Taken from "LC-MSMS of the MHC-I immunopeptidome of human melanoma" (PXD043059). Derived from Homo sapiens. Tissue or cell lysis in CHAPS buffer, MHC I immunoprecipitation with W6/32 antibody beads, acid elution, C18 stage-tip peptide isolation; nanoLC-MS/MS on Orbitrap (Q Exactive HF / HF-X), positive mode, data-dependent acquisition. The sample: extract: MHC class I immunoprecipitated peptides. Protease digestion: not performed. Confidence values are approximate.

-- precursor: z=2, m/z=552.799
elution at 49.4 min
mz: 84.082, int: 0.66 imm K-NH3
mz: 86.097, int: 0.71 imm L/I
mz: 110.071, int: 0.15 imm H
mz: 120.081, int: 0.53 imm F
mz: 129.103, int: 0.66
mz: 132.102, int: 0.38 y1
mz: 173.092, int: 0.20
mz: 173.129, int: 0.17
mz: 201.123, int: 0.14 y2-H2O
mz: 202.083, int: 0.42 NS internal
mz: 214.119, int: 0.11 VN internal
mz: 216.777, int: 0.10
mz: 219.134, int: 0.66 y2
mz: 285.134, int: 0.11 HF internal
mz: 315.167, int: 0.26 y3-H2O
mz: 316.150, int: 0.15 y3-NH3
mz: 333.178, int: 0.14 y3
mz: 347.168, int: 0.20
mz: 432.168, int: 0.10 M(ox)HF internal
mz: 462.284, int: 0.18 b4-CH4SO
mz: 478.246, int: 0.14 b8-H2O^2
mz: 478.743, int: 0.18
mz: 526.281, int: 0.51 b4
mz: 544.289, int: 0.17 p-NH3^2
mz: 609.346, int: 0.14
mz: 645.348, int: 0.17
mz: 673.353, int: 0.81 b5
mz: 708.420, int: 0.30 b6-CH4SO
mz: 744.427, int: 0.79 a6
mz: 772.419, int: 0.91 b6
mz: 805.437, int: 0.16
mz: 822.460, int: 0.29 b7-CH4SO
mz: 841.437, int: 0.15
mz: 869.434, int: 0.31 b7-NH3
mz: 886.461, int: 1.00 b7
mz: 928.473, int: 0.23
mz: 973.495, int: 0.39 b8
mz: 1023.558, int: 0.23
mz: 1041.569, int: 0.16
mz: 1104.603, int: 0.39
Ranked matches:
- KLM(ox)HFVNSL (very high)
PTMs: oxidation on M3
Calculated monoisotopic mass: 1103.5798 Da
Cleavages seen: 5 of 8
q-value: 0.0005
Protein match: Gamma-tubulin complex component 5 (TUBGCP5, Q96RT8)
Species: Homo sapiens
Neutral mass: 1103.583 Da
Order not shown by the fragments: K1-H4